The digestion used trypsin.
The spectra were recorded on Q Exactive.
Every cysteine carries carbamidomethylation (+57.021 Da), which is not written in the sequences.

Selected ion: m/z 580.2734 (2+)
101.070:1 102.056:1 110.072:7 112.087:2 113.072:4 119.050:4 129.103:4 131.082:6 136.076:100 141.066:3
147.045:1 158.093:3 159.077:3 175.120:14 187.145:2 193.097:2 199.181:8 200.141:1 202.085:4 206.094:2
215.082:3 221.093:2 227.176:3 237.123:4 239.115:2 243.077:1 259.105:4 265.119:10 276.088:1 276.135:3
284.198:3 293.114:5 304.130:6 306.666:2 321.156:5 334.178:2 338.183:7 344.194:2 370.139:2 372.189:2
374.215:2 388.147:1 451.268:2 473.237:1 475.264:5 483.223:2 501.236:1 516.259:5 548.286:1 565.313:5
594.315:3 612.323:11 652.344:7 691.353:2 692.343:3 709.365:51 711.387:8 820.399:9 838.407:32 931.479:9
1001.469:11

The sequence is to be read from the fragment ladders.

Given a precursor m/z of 580.2734 and a charge of 2+, the neutral mass equals 1158.532 Da.

Take water plus a proton (19.018) as the start and read the y series from the C-terminus:
y1 175.120: +156.102 = R
y2 338.183: +163.063 = Y
y3 451.268: +113.085 = L/I
y4 565.313: +114.045 = N
y5 652.344: +87.031 = S
y6 709.365: +57.021 = G
y7 838.407: +129.042 = E
y8 1001.469: +163.062 = Y
MH+ exceeds the last y ion by 158.07, corresponding to a mass that would fit A + S, or G + T

Combined: [158.07 Da]YEGSNLYR. These steps give only the mass of each gap. L stands for leucine or isoleucine, which have the same mass.

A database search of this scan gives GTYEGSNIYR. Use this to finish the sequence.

GT accounts for the 158.07 gap (calc. 158.069).
Its calculated mass is 1158.531 Da, and the precursor gives 1158.532.

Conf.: 99%
Annotation: imm(E) at 102.056 | imm(R-NH3) at 112.087 | a(2)+ at 131.082 | imm(Y) at 136.076 | b(2)-H2O+ at 141.066 | y(1)-NH3+ at 158.093 | b(2)+ at 159.077 | y(1)+ at 175.120 | TY-CO internal at 237.123 | GSN internal at 259.105 | TY internal at 265.119 | YE internal at 293.114 | b(3)-H2O+ at 304.130 | y(2)-NH3+ at 321.156 | y(2)+ at 338.183 | GSNI internal at 372.189 | EGSN internal at 388.147 | y(3)+ at 451.268 | y(8)++ at 501.236 | y(4)-NH3+ at 548.286 | y(4)+ at 565.313 | y(5)+ at 652.344 | y(6)-H2O+ at 691.353 | y(6)-NH3+ at 692.343 | y(6)+ at 709.365 | y(7)-H2O+ at 820.399 | y(7)+ at 838.407 | y(8)+ at 1001.469
Likely co-fragmented peptide: LLGYVHTAQR (2+), giving b(2)+ at 227.176 | b(3)+ at 284.198 | y(3)+ at 374.215 | y(4)+ at 475.264 | y(5)+ at 612.323 | y(6)+ at 711.387 | y(8)+ at 931.479